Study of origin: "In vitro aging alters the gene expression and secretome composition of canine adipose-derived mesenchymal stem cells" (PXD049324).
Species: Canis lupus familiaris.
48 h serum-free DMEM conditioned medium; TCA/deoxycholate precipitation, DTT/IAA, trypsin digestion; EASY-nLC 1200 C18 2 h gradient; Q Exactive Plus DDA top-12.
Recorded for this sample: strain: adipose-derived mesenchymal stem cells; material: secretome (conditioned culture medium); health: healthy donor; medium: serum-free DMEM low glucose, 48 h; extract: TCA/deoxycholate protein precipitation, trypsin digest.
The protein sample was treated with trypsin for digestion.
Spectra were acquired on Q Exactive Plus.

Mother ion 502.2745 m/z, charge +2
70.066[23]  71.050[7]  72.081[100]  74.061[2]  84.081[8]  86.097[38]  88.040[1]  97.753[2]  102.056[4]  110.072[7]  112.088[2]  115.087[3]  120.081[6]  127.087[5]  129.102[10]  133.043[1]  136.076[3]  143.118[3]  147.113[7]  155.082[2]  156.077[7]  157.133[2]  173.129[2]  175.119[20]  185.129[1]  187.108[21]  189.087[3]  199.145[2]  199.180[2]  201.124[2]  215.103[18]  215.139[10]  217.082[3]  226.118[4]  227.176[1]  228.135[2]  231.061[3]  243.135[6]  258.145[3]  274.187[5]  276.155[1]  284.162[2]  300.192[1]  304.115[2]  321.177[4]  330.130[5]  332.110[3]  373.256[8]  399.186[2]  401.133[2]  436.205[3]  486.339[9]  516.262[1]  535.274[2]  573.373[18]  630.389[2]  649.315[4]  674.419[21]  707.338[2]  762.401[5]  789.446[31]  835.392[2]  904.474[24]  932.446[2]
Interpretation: VDDTSIVVR, probability 99%
Monoisotopic mass: 1002.5346 Da; Intensity explained: 68%; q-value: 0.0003; Measured neutral mass: 1002.534 Da; Order not fixed by the main ion series: none
Matched peaks:
72.081  imm V
74.061  imm T
86.097  imm L/I
88.040  imm D
112.088  imm R-NH3
173.129  internal-SI-CO
175.119  y1
187.108  a2
189.087  internal-TS
199.145  internal-VV
201.124  internal-SI
215.103  b2
217.082  internal-DT
231.061  internal-DD
274.187  y2
300.192  internal-SIV
304.115  internal-DTS
330.130  b3
332.110  internal-DDT
373.256  y3
486.339  y4
573.373  y5
674.419  y6
789.446  y7
904.474  y8